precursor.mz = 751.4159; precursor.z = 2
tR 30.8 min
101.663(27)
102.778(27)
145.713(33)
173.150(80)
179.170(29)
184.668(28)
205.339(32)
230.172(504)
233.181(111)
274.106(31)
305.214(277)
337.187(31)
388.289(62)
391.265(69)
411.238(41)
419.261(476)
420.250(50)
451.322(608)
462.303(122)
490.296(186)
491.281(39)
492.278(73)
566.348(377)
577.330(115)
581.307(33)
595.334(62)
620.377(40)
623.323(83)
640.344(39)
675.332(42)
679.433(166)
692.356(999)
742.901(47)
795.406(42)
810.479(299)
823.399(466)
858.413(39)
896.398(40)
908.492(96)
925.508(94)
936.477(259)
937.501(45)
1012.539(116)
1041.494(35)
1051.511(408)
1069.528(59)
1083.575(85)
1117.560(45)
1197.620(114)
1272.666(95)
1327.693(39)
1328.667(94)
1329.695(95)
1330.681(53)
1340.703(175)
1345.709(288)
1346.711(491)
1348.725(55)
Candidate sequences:
1) (tmtpro)-NASDMIDK(tmtpro) (confident, 99%)
Modifications: a TMTpro tag on the N-terminus and a TMTpro tag on K8; Elemental formula: C51[13C]14H110N12[15N]4O21S; Precursor error: +4.6 ppm; Matched intensity: 63%; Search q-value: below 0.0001; Protein match: ATP synthase F(1) complex subunit gamma, mitochondrial (Atp5f1c, Q91VR2); Observed mass: 1500.817 Da
Annotated peaks: internal ASD = 274.11, whole tag = 305.21, a(1) = 391.27, b(1) = 419.26, y(1) = 451.32, a(2) = 462.30, b(2) = 490.30, y(2) = 566.35, b(3) = 577.33, b(4)-NH3 = 675.33, y(3) = 679.43, b(4) = 692.36, p-NH3++ = 742.90, a(5) = 795.41, y(4) = 810.48, b(5) = 823.40, y(5)-NH3 = 908.49, y(5) = 925.51, b(6) = 936.48, y(6) = 1012.54, b(7) = 1051.51, y(7) = 1083.58

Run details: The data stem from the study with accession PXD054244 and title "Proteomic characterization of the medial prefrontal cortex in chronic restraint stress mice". Source species: Mus musculus. Sample conditions: material: medial prefrontal cortex. The digest was prepared with trypsin. The instrument used was Orbitrap Fusion Lumos.